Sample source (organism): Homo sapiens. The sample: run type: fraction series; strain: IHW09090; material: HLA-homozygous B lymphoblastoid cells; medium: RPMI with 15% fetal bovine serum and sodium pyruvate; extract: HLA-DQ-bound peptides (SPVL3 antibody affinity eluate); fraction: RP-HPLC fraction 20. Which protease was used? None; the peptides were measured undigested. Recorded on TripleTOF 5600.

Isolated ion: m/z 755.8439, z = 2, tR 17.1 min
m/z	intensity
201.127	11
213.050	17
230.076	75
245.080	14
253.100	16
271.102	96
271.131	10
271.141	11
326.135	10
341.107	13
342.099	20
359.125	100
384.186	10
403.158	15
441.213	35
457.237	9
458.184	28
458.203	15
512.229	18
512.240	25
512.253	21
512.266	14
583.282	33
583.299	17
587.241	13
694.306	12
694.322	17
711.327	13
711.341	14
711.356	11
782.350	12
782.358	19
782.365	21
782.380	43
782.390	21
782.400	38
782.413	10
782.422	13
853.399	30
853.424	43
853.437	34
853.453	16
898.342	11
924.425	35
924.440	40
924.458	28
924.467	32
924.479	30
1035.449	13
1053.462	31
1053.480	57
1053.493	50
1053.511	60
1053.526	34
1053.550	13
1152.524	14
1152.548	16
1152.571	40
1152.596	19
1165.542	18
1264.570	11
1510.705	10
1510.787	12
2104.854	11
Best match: NDEVEAAAQAAGIHD
How sure: very high
Molecular formula: C61H95N19O26
Calculated mass: 1509.6696 Da
Error: +2.4 ppm
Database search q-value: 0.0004
Protein match: ATP-binding cassette sub-family B member 6 (ABCB6, Q9NP58)
Measured neutral mass: 1509.673 Da
Order not fixed by the main ion series: N1-D2, H14-D15
Assigned peaks: b(2)-17 = 213.050; b(2) = 230.076; y(2) = 271.102; internal AAQ = 271.141; b(3)-18 = 341.107; b(3)-17 = 342.099; b(3) = 359.125; y(3) = 384.186; y(4) = 441.213; b(4) = 458.184; y(5) = 512.240; y(6) = 583.282; b(5) = 587.241; y(7)-17 = 694.322; y(7) = 711.341; y(8) = 782.380; y(9) = 853.424; y(10) = 924.458; b(11)-17 = 1053.462; y(11) = 1053.493; y(12) = 1152.571; y(13)-17 = 1264.570